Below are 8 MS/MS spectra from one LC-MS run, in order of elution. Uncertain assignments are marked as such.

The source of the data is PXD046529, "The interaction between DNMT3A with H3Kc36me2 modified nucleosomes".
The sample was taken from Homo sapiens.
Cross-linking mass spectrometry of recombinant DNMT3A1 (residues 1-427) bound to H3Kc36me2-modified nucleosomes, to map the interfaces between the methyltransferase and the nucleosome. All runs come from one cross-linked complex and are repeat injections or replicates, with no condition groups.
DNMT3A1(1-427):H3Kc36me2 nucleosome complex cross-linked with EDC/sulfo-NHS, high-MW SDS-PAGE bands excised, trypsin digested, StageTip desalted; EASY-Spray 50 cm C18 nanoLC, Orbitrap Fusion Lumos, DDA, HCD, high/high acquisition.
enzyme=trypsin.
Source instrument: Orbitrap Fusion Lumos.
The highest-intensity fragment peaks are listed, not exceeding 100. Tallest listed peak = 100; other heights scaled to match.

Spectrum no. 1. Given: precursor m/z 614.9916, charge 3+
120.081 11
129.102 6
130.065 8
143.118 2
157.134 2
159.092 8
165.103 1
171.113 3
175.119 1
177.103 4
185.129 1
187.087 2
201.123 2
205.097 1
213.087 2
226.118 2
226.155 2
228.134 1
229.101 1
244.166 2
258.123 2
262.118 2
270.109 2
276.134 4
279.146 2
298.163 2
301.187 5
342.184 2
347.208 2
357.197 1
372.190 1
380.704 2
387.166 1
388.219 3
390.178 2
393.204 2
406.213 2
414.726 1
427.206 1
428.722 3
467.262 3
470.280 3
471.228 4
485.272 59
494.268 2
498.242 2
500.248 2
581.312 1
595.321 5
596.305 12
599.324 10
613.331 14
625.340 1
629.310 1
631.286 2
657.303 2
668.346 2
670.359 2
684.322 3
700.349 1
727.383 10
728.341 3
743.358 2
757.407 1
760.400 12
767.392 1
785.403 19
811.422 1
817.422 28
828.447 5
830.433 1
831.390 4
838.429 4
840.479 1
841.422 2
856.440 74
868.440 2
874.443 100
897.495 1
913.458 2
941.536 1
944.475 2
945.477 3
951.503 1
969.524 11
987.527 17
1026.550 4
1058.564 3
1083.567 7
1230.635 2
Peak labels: 244.166 y2 +PK, 301.187 y3 +G, 388.219 y4 +S, 485.272 y5 +P, 613.331 y6 +Q, 760.400 y7 +F, 380.704 y7²⁺, 817.422 y8 +G, 874.443 y9 +G, 987.527 y10 +L, 494.268 y10²⁺, 1058.564 y11 +A, 226.155 b2 +KP, 357.197 b3 +M, 470.280 b4 +I, 599.324 b5 +E, 785.403 b6 +W, 393.204 b6²⁺, 856.440 b7 +A, 428.722 b7²⁺, 969.524 b8 +L, 1026.550 b9 +G, 1083.567 b10 +G, 1230.635 b11 +F, 129.102 y1-H2O, 467.262 y5-H2O, 595.321 y6-H2O, 596.305 y6-NH3, 298.163 y6-H2O²⁺, 372.190 y7-NH3²⁺, 581.312 b5-H2O, 767.392 b6-H2O, 838.429 b7-H2O, 757.407 a6, 828.447 a7, 143.118 LG-CO internal, 157.134 AL-CO internal, 171.113 LG internal, 177.103 GF-CO internal, 185.129 AL internal, 205.097 GF internal, 226.118 QP internal, 228.134 LGG internal, 229.101 PM internal, 258.123 WA internal, 262.118 GGF internal, 276.134 FQ internal, 342.184 PMI internal, 387.166 EWA internal, 390.178 GGFQ internal, 471.228 PMIE internal, 500.248 IEWA internal, 657.303 PMIEW internal, 728.341 PMIEWA internal, 120.081 F immonium, 159.092 W immonium
Leading candidate: KPMIEWALGGFQPSGPK, 0.99
Calculated mass: 1841.9498 Da; Matched intensity: 87%; Bond coverage: 14 of 16

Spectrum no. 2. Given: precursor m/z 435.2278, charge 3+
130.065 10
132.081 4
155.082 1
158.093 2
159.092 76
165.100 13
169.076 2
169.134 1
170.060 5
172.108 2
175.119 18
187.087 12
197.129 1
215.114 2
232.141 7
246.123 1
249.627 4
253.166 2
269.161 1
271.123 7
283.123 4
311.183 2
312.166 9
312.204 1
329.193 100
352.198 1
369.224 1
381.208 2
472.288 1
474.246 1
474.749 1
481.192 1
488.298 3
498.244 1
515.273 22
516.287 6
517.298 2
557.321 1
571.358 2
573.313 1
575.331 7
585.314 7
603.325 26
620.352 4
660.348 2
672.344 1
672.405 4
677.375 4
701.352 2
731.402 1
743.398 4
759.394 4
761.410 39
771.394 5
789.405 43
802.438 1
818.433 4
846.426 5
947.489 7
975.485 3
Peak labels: 175.119 y1 +R, 232.141 y2 +G, 329.193 y3 +P, 165.100 y3²⁺, 515.273 y4 +W, 701.352 y5 +W, 312.204 b2 +(+42.01)-LR, 369.224 b3 +G, 603.325 b5 +FS, 789.405 b6 +W, 975.485 b7 +W, 158.093 y1-NH3, 215.114 y2-NH3, 311.183 y3-H2O, 312.166 y3-NH3, 498.244 y4-NH3, 249.627 y4-NH3²⁺, 352.198 b3-NH3, 585.314 b5-H2O, 771.394 b6-H2O, 575.331 a5, 761.410 a6, 947.489 a7, 155.082 PG internal, 159.092 W immonium
Leading candidate: (+42.01)-LRGFSWWPGR, 0.85
Calculated mass: 1302.6622 Da; Matched intensity: 78%; Bond coverage: 7 of 9

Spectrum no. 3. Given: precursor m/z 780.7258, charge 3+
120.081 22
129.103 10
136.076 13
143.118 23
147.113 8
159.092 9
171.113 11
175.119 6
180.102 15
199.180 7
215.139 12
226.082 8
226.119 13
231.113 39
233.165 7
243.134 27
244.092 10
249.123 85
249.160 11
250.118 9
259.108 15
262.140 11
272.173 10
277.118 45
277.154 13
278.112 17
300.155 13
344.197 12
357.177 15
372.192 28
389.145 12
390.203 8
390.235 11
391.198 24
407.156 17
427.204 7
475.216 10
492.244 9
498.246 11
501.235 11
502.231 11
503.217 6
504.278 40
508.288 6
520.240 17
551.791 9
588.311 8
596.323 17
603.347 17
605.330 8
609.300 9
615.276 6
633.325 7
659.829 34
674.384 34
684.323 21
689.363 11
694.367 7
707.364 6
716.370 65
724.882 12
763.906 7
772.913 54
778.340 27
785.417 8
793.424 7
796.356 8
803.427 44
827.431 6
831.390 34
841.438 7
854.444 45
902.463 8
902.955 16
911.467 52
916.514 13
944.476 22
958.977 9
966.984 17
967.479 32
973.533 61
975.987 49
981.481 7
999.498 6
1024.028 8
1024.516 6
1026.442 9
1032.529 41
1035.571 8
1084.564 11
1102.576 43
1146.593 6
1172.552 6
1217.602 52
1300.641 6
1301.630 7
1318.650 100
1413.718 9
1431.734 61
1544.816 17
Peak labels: 147.113 y1 +K, 262.140 y2 +D, 390.235 y3 +K, 504.278 y4 +N, 603.347 y5 +V, 674.384 y6 +A, 803.427 y7 +E, 916.514 y8 +L, 973.533 y9 +G, 1102.576 y10 +E, 551.791 y10²⁺, 1217.602 y11 +D, 609.300 y11²⁺, 1318.650 y12 +T, 659.829 y12²⁺, 1431.734 y13 +L, 716.370 y13²⁺, 1544.816 y14 +L, 772.913 y14²⁺, 854.444 y15²⁺ +Y, 911.467 y16²⁺ +N, 975.987 y17²⁺ +E, 1032.529 y18²⁺ +L, 277.118 b2 +EF, 390.203 b3 +L, 796.356 b6 +ENY, 129.103 y1-H2O, 785.417 y7-H2O, 1084.564 y10-H2O, 1300.641 y12-H2O, 1301.630 y12-NH3, 1413.718 y13-H2O, 707.364 y13-H2O²⁺, 763.906 y14-H2O²⁺, 902.463 y16-H2O²⁺, 902.955 y16-NH3²⁺, 966.984 y17-H2O²⁺, 967.479 y17-NH3²⁺, 259.108 b2-H2O, 372.192 b3-H2O, 501.235 b4-H2O, 615.276 b5-H2O, 778.340 b6-H2O, 249.123 a2, 143.118 GL-CO internal, 171.113 GL internal, 215.139 LT internal, 226.082 EN-H2O internal, 243.134 LE internal, 244.092 EN internal, 249.160 YL-CO internal, 250.118 NY-CO internal, 277.154 YL internal, 278.112 NY internal, 300.155 EGL internal, 357.177 LEN internal, 389.145 ENY-H2O internal, 391.198 NYL internal, 407.156 ENY internal, 520.240 LENY internal, 120.081 F immonium, 136.076 Y immonium
Leading candidate: EFLENYLLTDEGLEAVNKDK, 0.99
Calculated mass: 2339.1533 Da; Matched intensity: 79%; Bond coverage: 18 of 19

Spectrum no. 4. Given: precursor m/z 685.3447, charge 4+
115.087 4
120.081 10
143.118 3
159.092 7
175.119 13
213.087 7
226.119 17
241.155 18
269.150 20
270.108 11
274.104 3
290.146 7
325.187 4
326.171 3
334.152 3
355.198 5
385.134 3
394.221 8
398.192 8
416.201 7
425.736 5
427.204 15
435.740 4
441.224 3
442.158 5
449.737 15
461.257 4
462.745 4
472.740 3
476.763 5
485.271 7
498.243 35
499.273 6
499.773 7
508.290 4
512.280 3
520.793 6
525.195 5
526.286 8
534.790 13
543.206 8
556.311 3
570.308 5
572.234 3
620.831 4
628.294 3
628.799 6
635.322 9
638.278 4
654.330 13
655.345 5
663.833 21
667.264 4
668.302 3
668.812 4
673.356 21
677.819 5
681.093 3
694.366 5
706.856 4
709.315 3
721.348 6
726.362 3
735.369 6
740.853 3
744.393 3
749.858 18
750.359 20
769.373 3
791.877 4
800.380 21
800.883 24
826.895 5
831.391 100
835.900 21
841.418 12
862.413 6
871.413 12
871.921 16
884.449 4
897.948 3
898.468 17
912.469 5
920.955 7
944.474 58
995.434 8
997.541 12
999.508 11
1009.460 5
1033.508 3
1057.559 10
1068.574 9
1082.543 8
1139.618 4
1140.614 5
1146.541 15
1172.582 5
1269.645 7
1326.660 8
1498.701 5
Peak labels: 175.119 y1 +R, 290.146 y2 +D, 427.204 y3 +H, 498.243 y4 +A, 831.391 y6 +FW, 416.201 y6²⁺, 944.474 y7 +I, 472.740 y7²⁺, 1057.559 y8 +I, 1172.582 y9 +D, 1269.645 y10 +P, 635.322 y10²⁺, 1326.660 y11 +G, 663.833 y11²⁺, 721.348 y12²⁺ +D, 1498.701 y13 +G, 749.858 y13²⁺, 800.380 y14²⁺ +T, 835.900 y15²⁺ +A, 871.413 y16²⁺ +A, 920.955 y17²⁺ +V, 1033.508 y19²⁺ +PQ, 269.150 b2 +(+26.02)-LE, 398.192 b3 +E, 526.286 b4 +K, 673.356 b5 +F, 898.468 b7 +PQ, 449.737 b7²⁺, 997.541 b8 +V, 499.273 b8²⁺, 1068.574 b9 +A, 534.790 b9²⁺, 1139.618 b10 +A, 570.308 b10²⁺, 620.831 b11²⁺ +T, 706.856 b13²⁺ +GD, 735.369 b14²⁺ +G, 897.948 b17²⁺ +PDI, 334.152 y5-NH3²⁺, 740.853 y13-H2O²⁺, 826.895 y15-H2O²⁺, 862.413 y16-H2O²⁺, 655.345 b5-H2O, 441.224 b7-NH3²⁺, 726.362 b14-H2O²⁺, 241.155 a2, 681.093 precursor-NH3⁴⁺, 213.087 PD internal, 226.119 PQ internal, 270.108 DGP internal, 274.104 TGD internal, 325.187 PQV internal, 326.171 PDI internal, 385.134 DGPD internal, 120.081 F immonium, 159.092 W immonium, 499.773 b8²⁺ isotope, 750.359 y13²⁺ isotope, 800.883 y14²⁺ isotope, 871.921 y16²⁺ isotope, 1140.614 b10 isotope
Leading candidate: (+26.02)-LEEKFPQVAATGDGPDIIFWAHDR, 0.65

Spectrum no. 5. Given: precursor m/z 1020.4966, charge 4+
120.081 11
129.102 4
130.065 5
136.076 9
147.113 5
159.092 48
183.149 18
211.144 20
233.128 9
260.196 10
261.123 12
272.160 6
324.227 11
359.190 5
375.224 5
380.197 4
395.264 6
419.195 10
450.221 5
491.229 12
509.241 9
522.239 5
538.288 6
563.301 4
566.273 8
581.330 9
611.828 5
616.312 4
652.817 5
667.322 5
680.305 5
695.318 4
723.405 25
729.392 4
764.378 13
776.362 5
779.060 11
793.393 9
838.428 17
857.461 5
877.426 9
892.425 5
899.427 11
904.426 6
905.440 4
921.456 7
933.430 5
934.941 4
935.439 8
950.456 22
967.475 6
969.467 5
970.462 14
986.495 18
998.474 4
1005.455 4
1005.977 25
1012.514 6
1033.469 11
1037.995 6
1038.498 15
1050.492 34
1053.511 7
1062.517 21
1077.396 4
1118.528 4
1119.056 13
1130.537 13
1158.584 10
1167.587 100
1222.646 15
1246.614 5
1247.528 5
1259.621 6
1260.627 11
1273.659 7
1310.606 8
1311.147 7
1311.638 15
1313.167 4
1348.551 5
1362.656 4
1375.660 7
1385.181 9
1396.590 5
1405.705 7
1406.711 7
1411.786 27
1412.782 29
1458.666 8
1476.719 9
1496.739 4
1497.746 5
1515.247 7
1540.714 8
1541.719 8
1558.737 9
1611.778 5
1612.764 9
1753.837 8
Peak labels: 147.113 y1 +K, 260.196 y2 +I, 375.224 y3 +D, 538.288 y4 +Y, 723.405 y6 +GK, 838.428 y7 +N(+0.98), 967.475 y8 +E, 1130.537 y9 +Y, 1405.705 y11 +FK, 1753.837 y15, 877.426 y15²⁺, 934.941 y16²⁺ +D, 970.462 y17²⁺ +A, 1005.977 y18²⁺ +A, 1062.517 y19²⁺ +I, 1119.056 y20²⁺ +L, 1167.587 y21²⁺ +P, 1260.627 y22²⁺ +W, 1311.147 y23²⁺ +T, 272.160 b3 +SAL, 419.195 b4 +M(+15.99), 680.305 b6 +FN, 793.393 b7 +L, 921.456 b8 +Q, 1050.492 b9 +E, 1310.606 b11 +PY, 1558.737 b13 +FT, 129.102 y1-H2O, 950.456 y8-NH3, 1053.511 y19-H2O²⁺, 1158.584 y21-H2O²⁺, 616.312 b6-CH4SO, 729.392 b7-CH4SO, 776.362 b7-NH3, 904.426 b8-NH3, 986.495 b9-CH4SO, 1033.469 b9-NH3, 1246.614 b11-CH4SO, 1540.714 b13-H2O, 1611.778 b28-H2O²⁺, 183.149 PL-CO internal, 211.144 PL internal, 233.128 PY-CO internal, 261.123 PY internal, 324.227 PLI internal, 395.264 PLIA internal, 509.241 PYFT internal, 522.239 LM(+15.99)FN internal, 581.330 PLIAAD internal, 695.318 PYFTW internal, 120.081 F immonium, 136.076 Y immonium, 159.092 W immonium, 935.439 y16²⁺ isotope, 1311.638 y23²⁺ isotope, 1406.711 y11 isotope, 1541.719 b13-H2O isotope
Leading candidate: SALM(+15.99)FNLQEPYFTWPLIAADGGYAFKYEN(+0.98)GKYDIK picked at isotope +1, 0.90
Calculated mass: 4076.9546 Da; Matched intensity: 69%; Bond coverage: 25 of 34

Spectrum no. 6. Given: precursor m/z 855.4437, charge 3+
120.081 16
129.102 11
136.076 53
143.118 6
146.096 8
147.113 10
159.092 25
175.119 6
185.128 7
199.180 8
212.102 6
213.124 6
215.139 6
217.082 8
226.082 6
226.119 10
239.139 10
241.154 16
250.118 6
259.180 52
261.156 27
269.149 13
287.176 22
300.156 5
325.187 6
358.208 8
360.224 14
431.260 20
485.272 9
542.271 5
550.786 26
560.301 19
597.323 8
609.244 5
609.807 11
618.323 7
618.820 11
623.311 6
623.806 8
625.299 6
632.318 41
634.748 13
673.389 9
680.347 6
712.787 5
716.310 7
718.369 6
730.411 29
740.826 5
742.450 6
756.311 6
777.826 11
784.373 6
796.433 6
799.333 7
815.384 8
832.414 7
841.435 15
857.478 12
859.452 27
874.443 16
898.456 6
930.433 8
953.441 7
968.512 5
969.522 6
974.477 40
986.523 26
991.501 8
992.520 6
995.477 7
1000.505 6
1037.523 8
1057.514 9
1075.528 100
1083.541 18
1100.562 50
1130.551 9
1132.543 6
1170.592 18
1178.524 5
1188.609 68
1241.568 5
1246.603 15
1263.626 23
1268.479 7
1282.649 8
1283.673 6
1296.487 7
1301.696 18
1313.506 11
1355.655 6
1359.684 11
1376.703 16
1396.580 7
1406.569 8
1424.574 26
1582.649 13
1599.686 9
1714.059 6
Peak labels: 147.113 y1 +K, 261.156 y2 +N, 360.224 y3 +V, 431.260 y4 +A, 560.301 y5 +E, 673.389 y6 +L, 730.411 y7 +G, 859.452 y8 +E, 974.477 y9 +D, 1075.528 y10 +T, 1188.609 y11 +L, 1301.696 y12 +L, 269.149 b2 +(+26.02)-EL, 597.323 b5 +AKE, 857.478 b7 +FL, 986.523 b8 +E, 1100.562 b9 +N, 550.786 b9²⁺, 1263.626 b10 +Y, 632.318 b10²⁺, 1376.703 b11 +L, 129.102 y1-H2O, 841.435 y8-H2O, 1057.514 y10-H2O, 1170.592 y11-H2O, 1283.673 y12-H2O, 968.512 b8-H2O, 1083.541 b9-NH3, 542.271 b9-NH3²⁺, 1246.603 b10-NH3, 623.311 b10-H2O²⁺, 623.806 b10-NH3²⁺, 1359.684 b11-NH3, 680.347 b11-NH3²⁺, 241.154 a2, 185.128 LA internal, 215.139 LT internal, 217.082 TD internal, 300.156 EGL internal, 120.081 F immonium, 136.076 Y immonium, 969.522 b8-H2O isotope
Leading candidate: (+26.02)-ELAKEFLENYLLTDEGLEAVNK, 0.40

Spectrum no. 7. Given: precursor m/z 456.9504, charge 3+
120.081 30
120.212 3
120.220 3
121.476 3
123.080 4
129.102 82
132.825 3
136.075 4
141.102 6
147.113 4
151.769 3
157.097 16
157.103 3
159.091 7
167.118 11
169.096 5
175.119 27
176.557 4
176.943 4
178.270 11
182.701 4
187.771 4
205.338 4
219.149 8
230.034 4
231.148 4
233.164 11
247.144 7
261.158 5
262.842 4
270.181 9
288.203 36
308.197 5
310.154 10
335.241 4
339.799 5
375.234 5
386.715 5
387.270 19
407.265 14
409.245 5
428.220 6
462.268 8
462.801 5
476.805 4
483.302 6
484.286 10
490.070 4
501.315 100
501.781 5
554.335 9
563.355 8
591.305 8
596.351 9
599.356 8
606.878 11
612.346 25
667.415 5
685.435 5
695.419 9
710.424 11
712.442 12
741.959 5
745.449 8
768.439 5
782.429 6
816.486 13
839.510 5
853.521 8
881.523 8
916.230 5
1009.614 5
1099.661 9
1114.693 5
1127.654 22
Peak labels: 175.119 y1 +R, 288.203 y2 +I, 387.270 y3 +V, 501.315 y4 +N, 612.346 y5 +E(-18.01), 1099.661 y9, 606.878 y10²⁺ +L, 157.097 b2 +GV, 270.181 b3 +L, 483.302 y4-H2O, 484.286 y4-NH3, 129.102 a2, 219.149 VF-CO internal, 233.164 FL-CO internal, 247.144 VF internal, 261.158 FL internal, 120.081 F immonium
Leading candidate: GVLKVFLE(-18.01)NVIR, 0.90
Calculated mass: 1367.8289 Da; Matched intensity: 53%; Bond coverage: 7 of 11

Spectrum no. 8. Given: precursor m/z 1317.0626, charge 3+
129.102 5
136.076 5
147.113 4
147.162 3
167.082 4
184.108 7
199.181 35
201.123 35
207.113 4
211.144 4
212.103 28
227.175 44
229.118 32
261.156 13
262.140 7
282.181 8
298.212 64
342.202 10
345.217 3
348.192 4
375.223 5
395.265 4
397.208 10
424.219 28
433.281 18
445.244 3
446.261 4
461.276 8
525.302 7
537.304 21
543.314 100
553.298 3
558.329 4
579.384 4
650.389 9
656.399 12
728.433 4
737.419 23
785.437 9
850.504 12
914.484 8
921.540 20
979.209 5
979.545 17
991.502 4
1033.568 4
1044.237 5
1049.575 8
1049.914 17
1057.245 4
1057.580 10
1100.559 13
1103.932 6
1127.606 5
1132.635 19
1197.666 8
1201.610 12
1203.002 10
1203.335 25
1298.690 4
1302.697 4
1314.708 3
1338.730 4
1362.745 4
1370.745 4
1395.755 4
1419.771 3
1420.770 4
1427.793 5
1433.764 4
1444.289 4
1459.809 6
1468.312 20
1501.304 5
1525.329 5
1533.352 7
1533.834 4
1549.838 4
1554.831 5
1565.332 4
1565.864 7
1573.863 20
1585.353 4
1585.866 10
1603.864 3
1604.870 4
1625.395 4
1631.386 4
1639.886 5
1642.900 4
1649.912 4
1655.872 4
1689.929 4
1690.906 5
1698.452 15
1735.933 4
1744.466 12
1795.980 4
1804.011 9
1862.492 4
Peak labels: 147.113 y1 +K, 262.140 y2 +D, 375.223 y3 +L, 446.261 y4 +A, 543.314 y5 +P, 656.399 y6 +I, 785.437 y7 +E, 914.484 y8 +E, 1100.559 y9 +W, 1201.610 y10 +T, 1554.831 y27²⁺, 1639.886 y29²⁺ +AV, 227.175 b2 +LI, 298.212 b3 +A, 461.276 b4 +Y, 558.329 b5 +P, 129.102 y1-H2O, 525.302 y5-H2O, 1735.933 y31-H2O²⁺, 1573.863 b28-H2O²⁺, 199.181 a2, 433.281 a4, 282.181 PIA internal, 342.202 DLL internal, 348.192 IAY internal, 395.265 IPAL internal, 397.208 PALD internal, 445.244 IAYP internal, 136.076 Y immonium
Leading candidate: LIAYPIAVEALSLIYN(+0.98)KDLLPNPPKTWEEIPALDK, 0.40 or LIAYPIAVEALSLIYNKDLLPNPPKTWEEIPALDK picked at isotope +1, 0.35 or LIAYPIAVEALSLIYNKDLLPN(+0.98)PPKTWEEIPALDK, 0.10
The extra dalton could be deamidation or an isotope peak.